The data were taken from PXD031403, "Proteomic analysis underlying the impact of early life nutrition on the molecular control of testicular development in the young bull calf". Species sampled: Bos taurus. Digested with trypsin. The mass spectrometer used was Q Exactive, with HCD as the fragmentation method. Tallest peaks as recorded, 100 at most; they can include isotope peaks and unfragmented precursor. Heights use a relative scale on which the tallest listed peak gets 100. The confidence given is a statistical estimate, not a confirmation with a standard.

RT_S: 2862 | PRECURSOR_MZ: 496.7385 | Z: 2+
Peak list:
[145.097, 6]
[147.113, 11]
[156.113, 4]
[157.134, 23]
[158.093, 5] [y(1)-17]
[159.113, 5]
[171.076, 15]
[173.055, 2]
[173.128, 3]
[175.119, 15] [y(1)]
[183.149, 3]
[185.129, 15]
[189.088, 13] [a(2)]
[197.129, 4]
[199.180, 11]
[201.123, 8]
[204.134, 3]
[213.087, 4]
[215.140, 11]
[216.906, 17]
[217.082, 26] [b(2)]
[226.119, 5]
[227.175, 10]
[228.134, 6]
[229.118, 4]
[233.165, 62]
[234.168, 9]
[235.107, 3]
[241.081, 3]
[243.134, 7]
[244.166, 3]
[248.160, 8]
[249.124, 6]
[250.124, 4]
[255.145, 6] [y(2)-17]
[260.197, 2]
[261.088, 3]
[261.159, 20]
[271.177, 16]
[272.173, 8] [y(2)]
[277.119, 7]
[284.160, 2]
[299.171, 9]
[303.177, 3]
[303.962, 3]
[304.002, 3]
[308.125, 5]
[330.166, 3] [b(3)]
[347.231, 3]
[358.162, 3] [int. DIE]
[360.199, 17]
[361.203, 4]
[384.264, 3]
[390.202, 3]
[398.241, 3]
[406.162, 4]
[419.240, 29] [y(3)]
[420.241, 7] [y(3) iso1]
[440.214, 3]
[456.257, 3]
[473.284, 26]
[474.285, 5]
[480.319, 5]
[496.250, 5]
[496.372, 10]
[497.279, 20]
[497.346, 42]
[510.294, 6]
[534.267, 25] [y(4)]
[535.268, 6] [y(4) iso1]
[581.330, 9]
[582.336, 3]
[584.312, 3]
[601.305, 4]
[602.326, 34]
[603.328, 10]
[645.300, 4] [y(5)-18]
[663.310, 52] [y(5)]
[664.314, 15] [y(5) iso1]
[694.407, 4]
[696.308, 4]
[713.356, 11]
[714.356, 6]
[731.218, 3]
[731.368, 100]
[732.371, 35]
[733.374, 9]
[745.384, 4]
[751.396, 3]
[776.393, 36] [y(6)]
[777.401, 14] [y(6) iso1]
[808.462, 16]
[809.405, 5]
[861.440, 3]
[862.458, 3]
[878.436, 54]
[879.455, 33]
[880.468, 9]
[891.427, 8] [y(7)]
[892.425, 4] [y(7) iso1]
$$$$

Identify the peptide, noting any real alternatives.
TDIEDFPR [99%]
Likely also present: IFEELGQR, 2+, precursor 496.26. Ions: b(2) 261.159, y(2) 303.177, y(3) 360.199, b(3) 390.202, y(4) 473.284, y(5) 602.326, y(6) 731.368, y(7) 878.436